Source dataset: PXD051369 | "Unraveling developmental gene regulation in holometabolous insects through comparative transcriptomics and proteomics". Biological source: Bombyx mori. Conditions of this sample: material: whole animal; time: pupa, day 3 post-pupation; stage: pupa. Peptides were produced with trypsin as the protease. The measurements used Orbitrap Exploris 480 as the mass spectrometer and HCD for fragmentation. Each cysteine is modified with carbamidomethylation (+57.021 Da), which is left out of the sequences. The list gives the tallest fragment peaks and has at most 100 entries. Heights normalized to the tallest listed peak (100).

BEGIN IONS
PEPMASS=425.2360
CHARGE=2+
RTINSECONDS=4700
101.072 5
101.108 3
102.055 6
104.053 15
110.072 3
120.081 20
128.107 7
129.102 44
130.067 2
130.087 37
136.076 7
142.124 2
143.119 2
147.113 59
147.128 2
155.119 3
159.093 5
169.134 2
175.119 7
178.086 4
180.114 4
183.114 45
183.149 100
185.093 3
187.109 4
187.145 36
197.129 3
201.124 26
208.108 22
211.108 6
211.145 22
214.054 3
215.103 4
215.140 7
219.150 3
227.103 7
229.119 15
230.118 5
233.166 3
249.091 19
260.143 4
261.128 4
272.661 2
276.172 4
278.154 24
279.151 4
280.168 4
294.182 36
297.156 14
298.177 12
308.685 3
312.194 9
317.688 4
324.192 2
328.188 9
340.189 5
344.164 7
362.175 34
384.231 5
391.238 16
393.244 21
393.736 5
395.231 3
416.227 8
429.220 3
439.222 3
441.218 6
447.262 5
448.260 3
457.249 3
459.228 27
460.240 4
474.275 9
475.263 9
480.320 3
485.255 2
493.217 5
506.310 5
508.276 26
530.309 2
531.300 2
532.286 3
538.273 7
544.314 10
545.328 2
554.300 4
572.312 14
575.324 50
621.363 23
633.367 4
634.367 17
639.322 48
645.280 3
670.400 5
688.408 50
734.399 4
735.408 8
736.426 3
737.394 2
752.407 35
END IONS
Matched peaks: immonium K at 101.108; immonium M at 104.053; y1-H2O at 129.102; y1-NH3 at 130.087; y1 at 147.113; a2 at 183.149; b2 at 211.145; y2-H2O at 260.143; y2-NH3 at 261.128; y2 at 278.154; b3-H2O at 294.182; b3 at 312.194; int(LTM(ox)-H2O) at 344.164; int(LTM(ox)) at 362.175; y3 at 391.238; b4-CH4SO at 395.231; precursor-H2O++ at 416.227; b4-H2O at 441.218; b4 at 459.228; y4-CH4SO at 474.275; int(LTM(ox)L) at 475.263; int(TM(ox)LM) at 493.217; y4 at 538.273; a5 at 544.314; b5-H2O at 554.300; b5 at 572.312; y5-CH4SO at 575.324; y5 at 639.322; y6-CH4SO at 688.408; y6-H2O at 734.399; y6 at 752.407
Putative peptide: PLTM(ox)LMK
ID confidence: 90%
Other contenders: none in contention
PTMs: oxidation on M4
Molecular formula: C37H68N8O10S2
Calculated mass: 848.4500 Da
Share of listed intensity explained: 58%
Bond coverage: 6 of 6
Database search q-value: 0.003
From protein: Transferrin (692564, O97158)
Protein positions: 145-151
Order not shown by the fragments: none